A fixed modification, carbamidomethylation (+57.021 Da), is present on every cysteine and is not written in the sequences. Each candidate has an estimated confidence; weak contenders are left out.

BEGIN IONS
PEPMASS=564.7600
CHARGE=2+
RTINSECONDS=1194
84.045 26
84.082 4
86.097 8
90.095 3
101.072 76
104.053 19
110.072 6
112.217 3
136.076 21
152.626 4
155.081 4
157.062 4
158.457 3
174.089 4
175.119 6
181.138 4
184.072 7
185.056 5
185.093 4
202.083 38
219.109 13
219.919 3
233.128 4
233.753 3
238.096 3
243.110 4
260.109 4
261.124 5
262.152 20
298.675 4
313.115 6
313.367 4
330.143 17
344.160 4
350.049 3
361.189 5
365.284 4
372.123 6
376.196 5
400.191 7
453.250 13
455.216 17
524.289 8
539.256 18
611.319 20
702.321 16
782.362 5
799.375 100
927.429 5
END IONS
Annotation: imm Q-NH3 (84.045) | imm Q (101.072) | imm Y (136.076) | a2+ (174.089) | y1+ (175.119) | b2-H2O+ (184.072) | b2-NH3+ (185.056) | b2+ (202.083) | NQ internal (243.110) | y4-H2O++ (261.124) | y2+ (262.152) | b3-NH3+ (313.115) | b3+ (330.143) | y3+ (376.196) | y6++ (400.191) | y7-H2O++ (455.216) | y4+ (539.256) | y5+ (702.321) | y6+ (799.375) | y7+ (927.429)
What it could be:
1. SNQPYYNSR, very high, 99%
Monoisotopic mass: 1127.4996 Da
Matched intensity: 70%
Protein match: Caprin-1 (CAPRIN1, Q14444)
Location: 600-608
Precursor neutral mass: 1127.505 Da
Order not fixed by the main ion series: S1-N2

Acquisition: The sample under study is from Homo sapiens. Sample details: material: cultured cells; fraction: HILIC fraction 13. Proteolytic enzyme: trypsin. Ions fragmented via HCD.